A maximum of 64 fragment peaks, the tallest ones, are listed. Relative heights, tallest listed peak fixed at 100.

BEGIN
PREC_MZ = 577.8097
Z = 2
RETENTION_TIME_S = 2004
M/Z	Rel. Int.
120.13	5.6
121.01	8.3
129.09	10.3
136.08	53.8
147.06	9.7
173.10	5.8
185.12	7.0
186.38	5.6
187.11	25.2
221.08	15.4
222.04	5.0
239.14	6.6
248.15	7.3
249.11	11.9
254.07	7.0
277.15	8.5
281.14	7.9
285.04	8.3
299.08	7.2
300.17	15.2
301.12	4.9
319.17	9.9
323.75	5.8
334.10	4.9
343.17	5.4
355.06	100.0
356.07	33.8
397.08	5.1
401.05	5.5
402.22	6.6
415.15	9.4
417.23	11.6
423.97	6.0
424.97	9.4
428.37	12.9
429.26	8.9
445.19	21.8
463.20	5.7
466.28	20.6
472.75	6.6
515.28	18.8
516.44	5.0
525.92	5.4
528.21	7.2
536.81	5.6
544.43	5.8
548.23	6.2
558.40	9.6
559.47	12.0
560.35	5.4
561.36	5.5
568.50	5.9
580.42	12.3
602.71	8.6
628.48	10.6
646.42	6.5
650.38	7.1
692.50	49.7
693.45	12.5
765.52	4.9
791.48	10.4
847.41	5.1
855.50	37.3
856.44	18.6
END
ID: EGLYLIM[+15.9949]ATK (0.99)
Mods: oxidation on M7; Chemical formula: C52H87N11O16S; Neutral mass: 1153.605 Da; Order not shown by the fragments: E1-G2
Peak labels: 147.06 y(1) | 248.15 y(2) | 319.17 y(3) | 466.28 y(4) | 692.50 y(6) | 855.50 y(7) | 428.37 y(7)^2+ | 187.11 b(2) | 300.17 b(3) | 463.20 b(4) | 129.09 y(1)-18 | 561.36 y(5)-18 | 445.19 b(4)-18 | 558.40 b(5)-18 | 136.08 immonium Y | 693.45 y(6) 13C | 856.44 y(7) 13C

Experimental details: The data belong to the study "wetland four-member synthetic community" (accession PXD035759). A four-species synthetic wetland community (cellulolytic fermenter, sulfate reducer, hydrogenotrophic and acetoclastic methanogens) was grown on cellulose for 7 days, with or without daily sulfate addition, to study cross-feeding and the response to sulfate intrusion. The sample: organism: Ruminiclostridium cellulolyticum + Desulfovibrio vulgaris + Methanospirillum hungatei + Methanosaeta concilii; strain: H10 + Hildenborough + JF-1 + GP6; material: cells (quad-culture cell pellet); medium: modified VM medium with 10 g/L cellulose. Peptides were generated by digestion with trypsin. The spectra come from LTQ Orbitrap Elite, and fragmentation was by HCD. Expect fragment mass errors of up to 0.5 m/z.